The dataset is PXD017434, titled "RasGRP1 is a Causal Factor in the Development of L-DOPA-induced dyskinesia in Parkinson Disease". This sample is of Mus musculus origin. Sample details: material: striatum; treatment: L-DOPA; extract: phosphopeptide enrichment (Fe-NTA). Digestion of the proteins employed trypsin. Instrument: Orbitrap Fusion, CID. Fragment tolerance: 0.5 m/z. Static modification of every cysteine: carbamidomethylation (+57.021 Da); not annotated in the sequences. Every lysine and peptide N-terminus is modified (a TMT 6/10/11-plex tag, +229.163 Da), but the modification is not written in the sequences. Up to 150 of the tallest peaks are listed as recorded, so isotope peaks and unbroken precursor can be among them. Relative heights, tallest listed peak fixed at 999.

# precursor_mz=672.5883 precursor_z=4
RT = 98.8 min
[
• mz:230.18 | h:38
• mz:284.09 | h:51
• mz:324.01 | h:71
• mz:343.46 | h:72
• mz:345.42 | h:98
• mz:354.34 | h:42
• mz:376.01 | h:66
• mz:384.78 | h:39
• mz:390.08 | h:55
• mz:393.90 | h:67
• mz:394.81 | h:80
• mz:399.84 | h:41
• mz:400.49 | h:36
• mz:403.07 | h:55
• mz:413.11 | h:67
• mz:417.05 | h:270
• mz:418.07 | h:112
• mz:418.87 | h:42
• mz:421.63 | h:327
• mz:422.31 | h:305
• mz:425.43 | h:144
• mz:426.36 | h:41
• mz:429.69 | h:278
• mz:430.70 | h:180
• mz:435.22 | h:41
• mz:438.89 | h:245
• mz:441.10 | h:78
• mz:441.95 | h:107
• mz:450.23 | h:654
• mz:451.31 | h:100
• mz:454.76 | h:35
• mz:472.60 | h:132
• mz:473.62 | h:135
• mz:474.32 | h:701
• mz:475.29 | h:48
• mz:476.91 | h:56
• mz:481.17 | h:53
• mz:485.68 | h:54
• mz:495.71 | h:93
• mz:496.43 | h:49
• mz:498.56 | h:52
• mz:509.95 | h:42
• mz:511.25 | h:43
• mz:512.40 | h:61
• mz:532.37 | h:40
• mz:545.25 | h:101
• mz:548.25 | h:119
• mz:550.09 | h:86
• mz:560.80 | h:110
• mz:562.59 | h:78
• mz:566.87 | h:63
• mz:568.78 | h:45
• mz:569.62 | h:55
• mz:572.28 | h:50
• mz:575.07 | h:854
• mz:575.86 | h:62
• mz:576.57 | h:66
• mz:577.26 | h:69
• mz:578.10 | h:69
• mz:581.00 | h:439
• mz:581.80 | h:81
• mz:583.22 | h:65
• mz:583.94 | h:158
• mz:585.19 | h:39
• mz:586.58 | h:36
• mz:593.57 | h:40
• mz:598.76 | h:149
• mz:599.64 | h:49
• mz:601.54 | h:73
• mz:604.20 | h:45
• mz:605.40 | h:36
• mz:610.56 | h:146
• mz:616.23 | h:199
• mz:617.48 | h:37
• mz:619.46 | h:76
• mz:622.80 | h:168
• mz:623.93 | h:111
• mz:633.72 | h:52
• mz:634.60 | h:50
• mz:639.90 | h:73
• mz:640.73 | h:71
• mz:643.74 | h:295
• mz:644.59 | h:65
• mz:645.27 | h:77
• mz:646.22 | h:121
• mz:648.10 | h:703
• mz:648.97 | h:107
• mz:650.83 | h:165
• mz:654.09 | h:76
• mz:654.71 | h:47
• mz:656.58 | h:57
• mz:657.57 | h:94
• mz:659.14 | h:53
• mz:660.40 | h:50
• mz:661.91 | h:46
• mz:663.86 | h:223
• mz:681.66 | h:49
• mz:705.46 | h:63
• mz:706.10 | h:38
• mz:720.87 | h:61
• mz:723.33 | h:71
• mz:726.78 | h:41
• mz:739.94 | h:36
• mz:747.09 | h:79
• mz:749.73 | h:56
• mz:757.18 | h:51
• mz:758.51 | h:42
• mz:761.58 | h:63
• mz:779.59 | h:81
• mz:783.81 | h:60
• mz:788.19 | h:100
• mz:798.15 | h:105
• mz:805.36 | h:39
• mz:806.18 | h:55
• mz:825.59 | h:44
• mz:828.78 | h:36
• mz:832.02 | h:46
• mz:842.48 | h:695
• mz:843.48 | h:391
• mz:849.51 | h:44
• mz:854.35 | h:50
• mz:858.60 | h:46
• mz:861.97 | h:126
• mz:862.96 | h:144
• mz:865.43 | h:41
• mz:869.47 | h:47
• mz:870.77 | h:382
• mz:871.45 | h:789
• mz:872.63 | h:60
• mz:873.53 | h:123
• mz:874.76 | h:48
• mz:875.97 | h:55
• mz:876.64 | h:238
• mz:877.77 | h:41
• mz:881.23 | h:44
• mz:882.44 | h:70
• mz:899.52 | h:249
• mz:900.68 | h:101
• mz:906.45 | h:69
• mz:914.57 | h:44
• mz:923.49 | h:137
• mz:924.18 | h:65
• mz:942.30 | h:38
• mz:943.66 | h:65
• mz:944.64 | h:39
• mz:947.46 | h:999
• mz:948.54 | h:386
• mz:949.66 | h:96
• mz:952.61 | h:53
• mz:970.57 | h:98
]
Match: LPS[Phospho]PTAAPQQSASQATPVTQGQGR
ID confidence: very likely
Alternative assignments: none
Modified residues: phosphorylation on S3
Molecular formula: C107[13C]4H185N33[15N]O41P
Labelled peaks:
- y4, 417.05
- y5, 545.25
- y6, 646.22
- precursor-H3PO4^4, 648.10
- b5, 805.36
- y8, 842.48
- y8 iso1, 843.48
- b7-H3PO4, 849.51
- y17^2, 870.77
- b6, 876.64
- b6 iso1, 877.77
- b7, 947.46
- b7 iso1, 948.54